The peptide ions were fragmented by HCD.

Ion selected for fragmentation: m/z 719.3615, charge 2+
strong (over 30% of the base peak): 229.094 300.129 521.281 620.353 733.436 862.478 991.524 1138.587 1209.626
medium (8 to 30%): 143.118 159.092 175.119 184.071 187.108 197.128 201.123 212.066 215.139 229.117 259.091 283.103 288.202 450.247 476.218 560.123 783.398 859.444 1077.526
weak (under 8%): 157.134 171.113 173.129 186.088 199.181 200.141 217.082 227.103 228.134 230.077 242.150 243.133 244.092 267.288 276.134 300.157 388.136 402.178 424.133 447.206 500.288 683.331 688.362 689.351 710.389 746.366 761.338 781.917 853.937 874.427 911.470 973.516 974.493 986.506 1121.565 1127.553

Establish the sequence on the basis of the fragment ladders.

With a charge of 2+, the precursor at m/z 719.3615 amounts to 1436.708 Da as a neutral molecule.

y series, C-terminal residue first, counted from water plus a proton (19.018):
y1 175.119: +156.101 = R
y3 450.247: +275.128 = perhaps F + Q, or K + M(+15.99) (order unknown)
y4 521.281: +71.034 = A
y5 620.353: +99.072 = V
y6 733.436: +113.083 = L/I
y7 862.478: +129.042 = E
y8 991.524: +129.046 = E
y9 1138.587: +147.063 = F
y10 1209.626: +71.039 = A
Delta mass, final y ion to intact peptide (MH+): 228.09 = perhaps M + P, or N + N (order unknown)

Reading from the N-terminal end, the b series starts at a proton (1.007):
b2 229.094: +228.087 = perhaps M + P, or N + N (order unknown)
b3 300.129: +71.035 = A
b4 447.206: +147.077 = F

Sequence with mass gaps: (228.087 Da)AFEELVA(275.128 Da)R. L = Leu or Ile.

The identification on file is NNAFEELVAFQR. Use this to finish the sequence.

228.087 = NN (calculated 228.086)
275.128 = FQ (calculated 275.127)
Peptide mass: 1436.705 Da (calculated).

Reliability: secure
Assigned peaks: 143.118 internal VA-CO, 171.113 internal VA, 175.119 y1, 186.088 internal NA, 212.066 b2-NH3, 215.139 internal EL-CO, 229.094 b2, 243.133 internal EL, 259.091 internal EE, 276.134 internal FQ, 283.103 b3-NH3, 300.129 b3, 447.206 b4, 450.247 y3, 521.281 y4, 620.353 y5, 733.436 y6, 862.478 y7, 973.516 y8-H2O, 974.493 y8-NH3, 991.524 y8, 1121.565 y9-NH3, 1138.587 y9, 1209.626 y10